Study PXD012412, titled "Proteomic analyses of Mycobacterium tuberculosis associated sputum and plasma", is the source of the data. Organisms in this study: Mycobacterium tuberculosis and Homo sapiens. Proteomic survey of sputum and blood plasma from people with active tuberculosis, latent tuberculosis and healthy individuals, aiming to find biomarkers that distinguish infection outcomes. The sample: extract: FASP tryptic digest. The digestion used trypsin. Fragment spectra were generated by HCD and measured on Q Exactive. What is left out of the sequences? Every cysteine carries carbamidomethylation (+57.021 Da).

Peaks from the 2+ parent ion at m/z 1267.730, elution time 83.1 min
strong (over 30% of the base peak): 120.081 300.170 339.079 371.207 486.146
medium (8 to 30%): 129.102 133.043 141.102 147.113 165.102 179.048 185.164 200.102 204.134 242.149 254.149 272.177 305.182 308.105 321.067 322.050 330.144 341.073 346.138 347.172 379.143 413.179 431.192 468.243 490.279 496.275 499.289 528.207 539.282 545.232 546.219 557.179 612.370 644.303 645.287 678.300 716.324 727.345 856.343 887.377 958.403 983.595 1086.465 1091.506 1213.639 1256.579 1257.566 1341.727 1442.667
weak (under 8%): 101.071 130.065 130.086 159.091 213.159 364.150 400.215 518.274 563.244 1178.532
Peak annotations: y1 +K = 147.11, y11 = 1213.64, y12 +K = 1341.73, b2 +VI = 213.16, b5 +TAN = 499.29, b6 +I = 612.37, y1-H2O = 129.10, y1-NH3 = 130.09, a2 = 185.16, imm. Q = 101.07
Interpretation: VITANILQLQVKPSANDQELLVK
ID confidence: good, 90%
Formula: C113H196N30O35
Backbone bonds with an ion: 6 of 22
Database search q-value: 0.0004
Taxon: Homo sapiens
Order not shown by the fragments: V1-I2, T3-N5, L7-V11, P13-V22